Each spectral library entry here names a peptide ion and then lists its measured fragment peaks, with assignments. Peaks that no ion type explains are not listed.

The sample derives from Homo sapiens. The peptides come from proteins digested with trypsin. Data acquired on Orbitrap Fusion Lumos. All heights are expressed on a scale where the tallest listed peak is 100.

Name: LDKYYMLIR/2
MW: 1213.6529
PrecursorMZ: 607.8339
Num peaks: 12
175.120 23 y1
201.123 12 a2
401.290 13 y3
485.268 12 y7-NH3²⁺
493.782 22 y7²⁺
520.280 18 b4
532.332 15 y4
695.394 76 y5
858.459 100 y6
986.556 14 y7
1101.582 9 y8
1102.584 11 y8 13C
Assignment confidence: very high, 99%

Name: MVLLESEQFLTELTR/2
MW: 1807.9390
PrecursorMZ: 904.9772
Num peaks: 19
199.182 17 int(LL-CO)
203.122 66 a2
227.176 26 int(LL)
231.117 100 b2
276.168 17 y2
344.202 63 b3
518.299 32 y4
619.344 19 y5
732.426 25 y6
879.487 26 y7
1007.561 36 y8
1136.581 23 y9
1223.635 84 y10
1224.636 98 y10 13C
1352.678 83 y11
1353.674 98 y11 13C
1465.760 50 y12
1578.830 23 y13
1579.832 26 y13 13C
Assignment confidence: very high, 99%

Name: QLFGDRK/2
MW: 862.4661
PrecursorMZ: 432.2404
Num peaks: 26
101.071 3 a1
120.081 58 immonium F
129.103 8 y1-H2O
130.087 3 y1-NH3
147.113 3 y1
214.155 34 a2
224.140 22 b2-H2O
242.150 8 b2
303.215 29 y2
311.670 24 y5²⁺
320.123 7 int(FGD)
359.188 28 b6²⁺
368.213 5 y6²⁺
371.213 4 b3-H2O
418.242 9 y3
423.237 38 p-H2O²⁺
423.733 36 p-NH3²⁺
457.256 5 y4-H2O
458.238 4 y4-NH3
475.264 60 y4
543.263 4 b5-H2O
604.322 5 y5-H2O
605.308 5 y5-NH3
622.333 100 y5
717.368 3 b6
735.419 10 y6
Assignment confidence: very high, 99%

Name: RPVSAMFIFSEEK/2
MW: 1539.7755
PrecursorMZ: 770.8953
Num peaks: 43
102.055 8 immonium E
112.088 3 immonium R-NH3
120.081 43 immonium F
129.102 34 y1-H2O
130.086 27 y1-NH3
147.113 53 y1
258.146 70 y2-H2O
276.156 68 y2
387.189 27 y3-H2O
395.208 19 b7²⁺
405.199 16 y3
451.752 16 b8²⁺
474.219 6 y4-H2O
492.232 47 y4
511.299 5 b5
525.288 10 b9²⁺
559.796 11 b10-H2O²⁺
568.800 6 b10²⁺
621.290 5 y5-H2O
624.323 5 b6-H2O
639.300 39 y5
642.340 21 b6
752.386 12 y6
761.415 12 a7
761.892 44 p-H2O²⁺
762.390 58 p-NH3²⁺
789.411 83 b7
874.500 32 a8
885.466 7 b8-NH3
899.450 7 y7
902.495 100 b8
1021.568 28 a9
1049.562 62 b9
1108.598 15 a10
1118.577 12 b10-H2O
1136.594 28 b10
1237.643 31 a11
1248.612 13 b11-NH3
1265.636 88 b11
1366.685 25 y12-H2O
1377.661 5 b12-NH3
1384.677 15 y12
1394.678 47 b12
Assignment confidence: very high, 99%